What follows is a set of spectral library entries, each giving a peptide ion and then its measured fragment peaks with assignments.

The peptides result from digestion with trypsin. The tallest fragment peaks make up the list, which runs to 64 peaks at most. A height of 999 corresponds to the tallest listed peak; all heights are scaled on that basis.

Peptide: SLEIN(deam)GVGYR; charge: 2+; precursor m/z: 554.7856
-----
102.055 <26> = immonium E
110.071 <25>
120.081 <31>
128.107 <13>
129.102 <57>
136.075 <29> = immonium Y
147.113 <11>
155.081 <13>
158.092 <29> = y1-NH3
173.128 <999> = a2
175.119 <115> = y1
193.097 <11>
197.128 <69>
201.123 <391> = b2
201.134 <13>
215.139 <91> = internal-LE-CO
225.123 <36> = internal-LE-H2O
229.117 <29> = internal-IN(deam)
243.134 <42> = internal-LE
303.352 <12>
312.155 <11> = b3-H2O
330.165 <139> = b3
338.183 <13> = y2
340.150 <13>
369.242 <12>
378.176 <52> = y3-NH3
395.203 <162> = y3
397.171 <10>
487.334 <16>
494.271 <39> = y4
505.788 <15>
534.265 <10> = y5-NH3
551.292 <478> = y5
600.418 <38>
666.319 <366> = y6
737.476 <38>
779.403 <376> = y7
880.438 <16>
890.435 <69> = y8-H2O
908.445 <476> = y8
995.464 <29>
1010.569 <27>
-----
Confidence: 0.99

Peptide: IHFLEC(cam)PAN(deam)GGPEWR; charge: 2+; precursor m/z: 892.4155
-----
110.071 <142> = immonium H
120.081 <14> = immonium F
159.091 <12> = immonium W
166.061 <388>
175.119 <78> = y1
178.134 <38>
190.134 <11>
207.160 <12>
223.155 <167> = a2
233.165 <46> = internal-FL-CO
234.123 <288>
251.150 <999> = b2
257.139 <58> = internal-HF-CO
261.159 <42> = internal-FL
285.134 <133> = internal-HF
313.129 <13>
344.172 <10> = y2-NH3
345.223 <11>
361.197 <234> = y2
380.208 <63> = b3-H2O
390.201 <32> = internal-FLE
398.218 <805> = b3
407.228 <12>
426.212 <54>
483.307 <28> = a4
511.301 <102> = b4
527.260 <97> = internal-HFLE
550.230 <29> = internal-FLEC(cam)
572.745 <14> = y10++
587.293 <32> = y4
612.348 <38> = a5
640.343 <179> = b5
644.313 <49> = y5
687.291 <61>
701.335 <874> = y6
709.368 <16>
770.359 <13>
772.376 <54> = a6
798.349 <30> = y7-H2O
799.341 <28> = y7-NH3
800.375 <140> = b6
816.362 <209> = y7
826.865 <11> = y14-H2O++
827.367 <15> = y14-H2O++ isotope
835.405 <11>
835.869 <170> = y14++
875.370 <12>
883.413 <11> = p-H2O++
887.394 <43> = y8
967.425 <13> = y9-NH3
968.456 <40> = b8
984.451 <468> = y9
1069.491 <10>
1083.484 <49> = b9
1126.469 <25> = y10-H2O
1127.457 <38> = y10-NH3
1144.481 <354> = y10
1255.517 <50> = y11-H2O
1273.523 <266> = y11
1386.607 <330> = y12
1423.632 <15> = b13
1533.675 <488> = y13
-----
Confidence: 0.99